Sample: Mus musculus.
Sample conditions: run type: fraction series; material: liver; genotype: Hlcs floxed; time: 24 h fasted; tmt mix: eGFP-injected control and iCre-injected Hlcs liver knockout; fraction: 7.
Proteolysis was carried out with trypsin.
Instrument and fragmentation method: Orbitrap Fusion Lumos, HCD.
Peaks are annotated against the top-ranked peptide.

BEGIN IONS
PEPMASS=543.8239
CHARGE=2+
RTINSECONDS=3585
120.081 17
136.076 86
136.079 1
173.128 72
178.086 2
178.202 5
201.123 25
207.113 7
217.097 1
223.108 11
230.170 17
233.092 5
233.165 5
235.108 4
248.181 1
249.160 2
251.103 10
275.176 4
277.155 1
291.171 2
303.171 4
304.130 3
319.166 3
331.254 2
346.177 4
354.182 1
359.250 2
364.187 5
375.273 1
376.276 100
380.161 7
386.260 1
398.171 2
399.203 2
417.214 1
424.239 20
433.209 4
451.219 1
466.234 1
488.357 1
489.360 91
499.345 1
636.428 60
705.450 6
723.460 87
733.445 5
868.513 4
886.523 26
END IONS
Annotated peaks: 376.276 y1 +K[TMT6plex] | 489.360 y2 +I | 636.428 y3 +F | 723.460 y4 +S | 886.523 y5 +Y | 201.123 b2 +SL | 364.187 b3 +Y | 451.219 b4 +S | 359.250 y1-NH3 | 705.450 y4-H2O | 868.513 y5-H2O | 346.177 b3-H2O | 433.209 b4-H2O | 173.128 a2 | 207.113 internal-SF-CO | 217.097 internal-SF-H2O | 223.108 internal-YS-CO | 233.092 internal-YS-H2O | 235.108 internal-SF | 249.160 internal-LY-CO | 251.103 internal-YS | 277.155 internal-LY | 380.161 internal-YSF-H2O | 398.171 internal-YSF | 120.081 imm F | 136.076 imm Y | 230.170 tag ion
Top candidate: SLYSFIK[TMT6plex]
Match confidence: 0.98
Also possible: none
Elemental formula: C50[13C]4H84N9[15N]O13; Matched intensity: 91%; Protein match: Annexin A4 (Anxa4, P97429); Residues: 294-300; Protein's organism: Mus musculus; Observed mass: 1085.633 Da; Residues whose order the peaks leave open: S1-L2